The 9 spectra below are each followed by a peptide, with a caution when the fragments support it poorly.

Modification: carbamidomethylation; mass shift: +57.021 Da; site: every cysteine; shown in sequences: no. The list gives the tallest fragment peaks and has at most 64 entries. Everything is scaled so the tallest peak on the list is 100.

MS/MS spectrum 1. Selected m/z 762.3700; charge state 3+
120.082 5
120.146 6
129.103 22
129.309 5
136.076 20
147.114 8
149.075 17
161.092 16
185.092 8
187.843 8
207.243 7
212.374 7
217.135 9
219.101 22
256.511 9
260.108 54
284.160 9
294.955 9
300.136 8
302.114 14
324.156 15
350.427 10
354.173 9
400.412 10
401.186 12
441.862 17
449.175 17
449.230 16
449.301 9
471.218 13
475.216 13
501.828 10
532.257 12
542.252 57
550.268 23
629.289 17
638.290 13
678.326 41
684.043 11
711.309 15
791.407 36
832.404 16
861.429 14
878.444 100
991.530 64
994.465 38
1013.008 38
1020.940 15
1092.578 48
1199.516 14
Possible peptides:
#1 MQTDKPFDQTTISLQMGTNK isolated at M+1: 90%
Chemical formula: C96H158N26O34S2 | From protein: Calponin-3 (CNN3, Q15417) | Protein's organism: Homo sapiens | Order not fixed by the main ion series: M1-Q2, T3-T10, M16-N19
Peak labels: 147.11 [y1] | 550.27 [y5] | 678.33 [y6] | 791.41 [y7] | 878.44 [y8] | 991.53 [y9] | 1092.58 [y10] | 1013.01 [y18++] | 260.11 [b2] | 129.10 [y1-H2O] | 532.26 [y5-H2O] | 832.40 [y15-NH3++] | 638.29 [b11-H2O++] | 120.08 [immonium F]

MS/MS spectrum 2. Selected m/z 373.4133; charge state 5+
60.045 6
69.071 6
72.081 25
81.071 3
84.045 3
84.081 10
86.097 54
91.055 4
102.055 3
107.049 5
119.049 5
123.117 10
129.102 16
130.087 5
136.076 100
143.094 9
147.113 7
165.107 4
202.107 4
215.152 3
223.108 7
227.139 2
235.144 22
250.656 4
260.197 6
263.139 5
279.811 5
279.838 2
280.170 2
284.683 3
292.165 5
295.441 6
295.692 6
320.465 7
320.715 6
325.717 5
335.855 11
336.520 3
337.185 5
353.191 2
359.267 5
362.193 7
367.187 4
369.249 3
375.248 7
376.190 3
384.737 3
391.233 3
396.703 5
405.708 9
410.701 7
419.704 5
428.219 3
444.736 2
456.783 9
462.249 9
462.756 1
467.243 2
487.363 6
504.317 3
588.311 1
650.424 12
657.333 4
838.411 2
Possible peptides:
#1 SRKESYSIYVYKVLK: 99%
Chemical formula: C87H139N21O24 | Precursor error: -0.0 ppm | Order not fixed by the main ion series: S1-S5
Peak labels: 147.11 [y1] | 260.20 [y2] | 359.27 [y3] | 487.36 [y4] | 650.42 [y5] | 325.72 [y5++] | 375.25 [y6++] | 456.78 [y7++] | 588.31 [b5] | 376.19 [b6++] | 838.41 [b7] | 419.70 [b7++] | 129.10 [y1-H2O] | 130.09 [y1-NH3] | 367.19 [b6-H2O++] | 410.70 [b7-H2O++] | 467.24 [b8-H2O++] | 60.05 [a1] | 235.14 [YV-CO internal] | 263.14 [YV internal] | 292.17 [YK internal] | 391.23 [VYK internal] | 504.32 [YKVL internal] | 72.08 [immonium V] | 84.05 [immonium E-H2O] | 84.08 [immonium K-NH3] | 86.10 [immonium L/I] | 102.06 [immonium E] | 136.08 [immonium Y]

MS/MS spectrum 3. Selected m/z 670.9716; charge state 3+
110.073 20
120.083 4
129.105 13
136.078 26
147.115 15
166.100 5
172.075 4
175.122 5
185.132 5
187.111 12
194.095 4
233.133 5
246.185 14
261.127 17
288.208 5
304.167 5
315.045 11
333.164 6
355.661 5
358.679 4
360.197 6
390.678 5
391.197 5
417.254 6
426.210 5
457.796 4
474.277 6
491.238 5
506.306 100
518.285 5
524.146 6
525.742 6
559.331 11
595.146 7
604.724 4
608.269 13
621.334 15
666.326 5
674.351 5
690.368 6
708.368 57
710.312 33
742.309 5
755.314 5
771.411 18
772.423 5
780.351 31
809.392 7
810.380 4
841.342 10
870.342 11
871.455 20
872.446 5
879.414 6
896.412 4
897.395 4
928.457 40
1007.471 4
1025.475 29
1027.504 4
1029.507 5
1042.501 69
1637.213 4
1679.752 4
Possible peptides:
#1 CAHLAAMDVNGYSDPYVK: 90%
Chemical formula: C87H131N23O28S2 | Precursor error: -2.3 ppm | From protein: Double C2-like domain-containing protein alpha (DOC2A, Q14183) | Protein's organism: Homo sapiens | Order not fixed by the main ion series: C1-V9, G11-Y12, P15-Y16
Peak labels: 147.12 [y1] | 246.19 [y2] | 506.31 [y4] | 621.33 [y5] | 708.37 [y6] | 928.46 [y8] | 1042.50 [y9] | 129.11 [y1-H2O] | 1025.48 [y9-NH3] | 172.08 [NG internal] | 185.13 [LA internal] | 233.13 [PY-CO internal] | 261.13 [PY internal] | 360.20 [PYV internal] | 110.07 [immonium H] | 136.08 [immonium Y]

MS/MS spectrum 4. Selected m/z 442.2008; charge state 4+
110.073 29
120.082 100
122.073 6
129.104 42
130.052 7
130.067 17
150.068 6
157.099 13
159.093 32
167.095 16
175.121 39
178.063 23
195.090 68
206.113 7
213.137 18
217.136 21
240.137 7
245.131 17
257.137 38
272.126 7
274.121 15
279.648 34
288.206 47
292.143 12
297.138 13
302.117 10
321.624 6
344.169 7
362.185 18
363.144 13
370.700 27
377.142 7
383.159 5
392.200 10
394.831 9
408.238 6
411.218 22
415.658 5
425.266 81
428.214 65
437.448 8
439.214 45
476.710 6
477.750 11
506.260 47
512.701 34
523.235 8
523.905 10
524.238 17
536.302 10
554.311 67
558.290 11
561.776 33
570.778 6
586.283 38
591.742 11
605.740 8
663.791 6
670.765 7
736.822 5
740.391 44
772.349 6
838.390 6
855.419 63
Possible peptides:
#1 [Carbamyl]-SNSFFEGVDWEHIR: 90%
Chemical formula: C79H108N22O25 | Precursor error: -6.5 ppm | From protein: Serine/threonine-protein kinase 38 (STK38, Q15208) | Protein's organism: Homo sapiens | Order not fixed by the main ion series: S1-F5
Peak labels: 175.12 [y1] | 288.21 [y2] | 425.27 [y3] | 213.14 [y3++] | 554.31 [y4] | 740.39 [y5] | 370.70 [y5++] | 855.42 [y6] | 428.21 [y6++] | 477.75 [y7++] | 506.26 [y8++] | 570.78 [y9++] | 408.24 [y3-NH3] | 536.30 [y4-H2O] | 362.19 [y5-NH3++] | 838.39 [y6-NH3] | 561.78 [y9-H2O++] | 129.10 [GV-CO internal] | 157.10 [GV internal] | 272.13 [GVD internal] | 274.12 [DW-CO internal] | 302.12 [DW internal] | 110.07 [immonium H] | 120.08 [immonium F] | 159.09 [immonium W]

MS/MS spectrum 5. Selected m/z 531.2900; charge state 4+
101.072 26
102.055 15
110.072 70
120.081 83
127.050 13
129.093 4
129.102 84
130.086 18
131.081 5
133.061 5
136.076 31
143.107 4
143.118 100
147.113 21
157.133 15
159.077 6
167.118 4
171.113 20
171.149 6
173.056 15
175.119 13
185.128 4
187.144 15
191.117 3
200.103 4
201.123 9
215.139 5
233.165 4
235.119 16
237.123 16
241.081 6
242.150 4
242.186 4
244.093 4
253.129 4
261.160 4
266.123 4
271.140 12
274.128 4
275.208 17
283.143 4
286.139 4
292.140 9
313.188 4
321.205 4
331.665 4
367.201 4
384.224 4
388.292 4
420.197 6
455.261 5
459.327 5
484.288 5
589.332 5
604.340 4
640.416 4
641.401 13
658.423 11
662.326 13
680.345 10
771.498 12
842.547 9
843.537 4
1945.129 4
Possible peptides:
#1 AVGPHQFLGDQEAIQAAIKK isolated at M+1: 65%
#2 AVGPHQ[Deamidated]FLGDQEAIQAAIKK: 10%
#3 AVGPHQFLGDQ[Deamidated]EAIQAAIKK: 10%
From protein: Bisphosphoglycerate mutase (BPGM, P07738) | Protein's organism: Homo sapiens
Peak labels, taking the likeliest candidate: 147.11 [y1] | 275.21 [y2] | 388.29 [y3] | 459.33 [y4] | 658.42 [y6] | 842.55 [y8] | 171.11 [b2] | 129.10 [y1-H2O] | 130.09 [y1-NH3] | 641.40 [y6-NH3] | 321.21 [y6-NH3++] | 143.12 [a2] | 157.13 [AI-CO internal] | 173.06 [GD internal] | 185.13 [AI internal] | 200.10 [QA internal] | 233.17 [FL-CO internal] | 235.12 [PH internal] | 242.15 [IQ internal] | 242.19 [IK internal] | 244.09 [DQ internal] | 261.16 [FL internal] | 266.12 [HQ internal] | 271.14 [QAA internal] | 286.14 [LGD internal] | 292.14 [GPH internal] | 313.19 [AIQ internal] | 384.22 [AIQA internal] | 420.20 [GPHQ internal] | 101.07 [immonium Q] | 102.06 [immonium E] | 110.07 [immonium H] | 120.08 [immonium F]

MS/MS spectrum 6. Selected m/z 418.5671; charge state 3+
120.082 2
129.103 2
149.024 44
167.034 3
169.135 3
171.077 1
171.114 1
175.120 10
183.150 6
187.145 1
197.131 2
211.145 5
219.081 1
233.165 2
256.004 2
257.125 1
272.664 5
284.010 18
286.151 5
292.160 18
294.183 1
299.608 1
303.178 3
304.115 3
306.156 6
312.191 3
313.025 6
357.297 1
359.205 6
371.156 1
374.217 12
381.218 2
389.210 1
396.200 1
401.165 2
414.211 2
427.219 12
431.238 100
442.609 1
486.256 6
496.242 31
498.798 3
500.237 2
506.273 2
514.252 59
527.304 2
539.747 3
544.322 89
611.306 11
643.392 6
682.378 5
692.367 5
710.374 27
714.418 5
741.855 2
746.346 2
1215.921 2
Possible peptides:
#1 PITDSPVLGAQR: 99%
Chemical formula: C54H92N16O18 | Precursor error: +1.5 ppm | From protein: Methionine adenosyltransferase 2 subunit beta (MAT2B, Q9NZL9) | Protein's organism: Homo sapiens | Order not fixed by the main ion series: P1-I2
Peak labels: 175.12 [y1] | 303.18 [y2] | 374.22 [y3] | 431.24 [y4] | 544.32 [y5] | 272.66 [y5++] | 643.39 [y6] | 211.15 [b2] | 312.19 [b3] | 427.22 [b4] | 514.25 [b5] | 611.31 [b6] | 710.37 [b7] | 286.15 [y2-NH3] | 414.21 [y4-NH3] | 294.18 [b3-H2O] | 496.24 [b5-H2O] | 692.37 [b7-H2O] | 183.15 [a2] | 486.26 [a5] | 682.38 [a7] | 169.14 [PV-CO internal] | 171.11 [LG internal] | 197.13 [PV internal] | 257.13 [GAQ internal] | 304.12 [TDS internal] | 401.17 [TDSP internal]

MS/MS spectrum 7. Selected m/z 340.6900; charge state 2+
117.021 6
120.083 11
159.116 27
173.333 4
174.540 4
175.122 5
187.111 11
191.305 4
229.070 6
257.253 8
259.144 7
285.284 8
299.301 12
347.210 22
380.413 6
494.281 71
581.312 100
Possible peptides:
#1 VSFATR: 98%
Chemical formula: C30H49N9O9 | Precursor error: +0.2 ppm | Order not fixed by the main ion series: A4-T5
Peak labels: 175.12 [y1] | 347.21 [y3] | 494.28 [y4] | 581.31 [y5] | 259.14 [y2-NH3] | 159.12 [a2] | 120.08 [immonium F]

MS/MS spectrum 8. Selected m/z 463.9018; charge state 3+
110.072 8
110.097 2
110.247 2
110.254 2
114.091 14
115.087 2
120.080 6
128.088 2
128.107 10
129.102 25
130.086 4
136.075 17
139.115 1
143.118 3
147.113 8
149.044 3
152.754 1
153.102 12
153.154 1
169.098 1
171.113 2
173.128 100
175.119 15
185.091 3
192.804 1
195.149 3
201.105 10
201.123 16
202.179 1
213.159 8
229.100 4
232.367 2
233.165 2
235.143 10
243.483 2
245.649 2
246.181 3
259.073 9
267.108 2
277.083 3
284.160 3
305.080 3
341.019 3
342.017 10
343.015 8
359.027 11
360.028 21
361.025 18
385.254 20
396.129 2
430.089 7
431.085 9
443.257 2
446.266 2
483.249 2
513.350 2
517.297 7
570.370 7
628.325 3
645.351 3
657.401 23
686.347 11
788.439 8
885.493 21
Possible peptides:
#1 [Carbamyl]-TVTCPMSGKPLR: 99%
Chemical formula: C57H100N18O18S2 | Precursor error: -4.9 ppm | From protein: Nitric oxide synthase-interacting protein (NOSIP, Q9Y314) | Protein's organism: Homo sapiens | Order not fixed by the main ion series: T1-C4, P10-L11
Peak labels: 175.12 [y1] | 385.25 [y3] | 513.35 [y4] | 570.37 [y5] | 657.40 [y6] | 788.44 [y7] | 885.49 [y8]

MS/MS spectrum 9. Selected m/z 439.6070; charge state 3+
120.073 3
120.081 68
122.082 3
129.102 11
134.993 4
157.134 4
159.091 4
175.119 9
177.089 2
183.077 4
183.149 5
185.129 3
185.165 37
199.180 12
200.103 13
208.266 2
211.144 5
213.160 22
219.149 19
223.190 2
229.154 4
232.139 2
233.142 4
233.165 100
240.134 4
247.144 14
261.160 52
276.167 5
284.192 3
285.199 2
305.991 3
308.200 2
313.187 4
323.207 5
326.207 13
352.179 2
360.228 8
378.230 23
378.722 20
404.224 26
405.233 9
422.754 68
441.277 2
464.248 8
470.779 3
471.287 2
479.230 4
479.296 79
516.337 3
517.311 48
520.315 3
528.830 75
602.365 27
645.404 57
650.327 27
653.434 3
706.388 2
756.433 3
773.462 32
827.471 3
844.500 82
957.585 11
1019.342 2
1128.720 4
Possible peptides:
#1 LFVIAQKIQTR: 99%
Chemical formula: C61H105N17O15 | Precursor error: +1.2 ppm | From protein: Probable U3 small nucleolar RNA-associated protein 11 (UTP11, Q9Y3A2) | Protein's organism: Homo sapiens | Order not fixed by the main ion series: none
Peak labels: 175.12 [y1] | 276.17 [y2] | 404.22 [y3] | 517.31 [y4] | 645.40 [y5] | 323.21 [y5++] | 773.46 [y6] | 844.50 [y7] | 422.75 [y7++] | 957.59 [y8] | 479.30 [y8++] | 528.83 [y9++] | 602.37 [y10++] | 261.16 [b2] | 360.23 [b3] | 756.43 [y6-NH3] | 378.23 [y6-H2O++] | 378.72 [y6-NH3++] | 827.47 [y7-NH3] | 470.78 [y8-NH3++] | 520.32 [y9-NH3++] | 233.17 [a2] | 157.13 [IA-CO internal] | 185.13 [IA internal] | 185.17 [VI-CO internal] | 200.10 [AQ internal] | 213.16 [VI internal] | 219.15 [FV-CO internal] | 247.14 [FV internal] | 313.19 [IAQ internal] | 120.08 [immonium F]

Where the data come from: The biological source of the sample is Homo sapiens. The proteins had been digested by trypsin. The peptide ions were fragmented by HCD.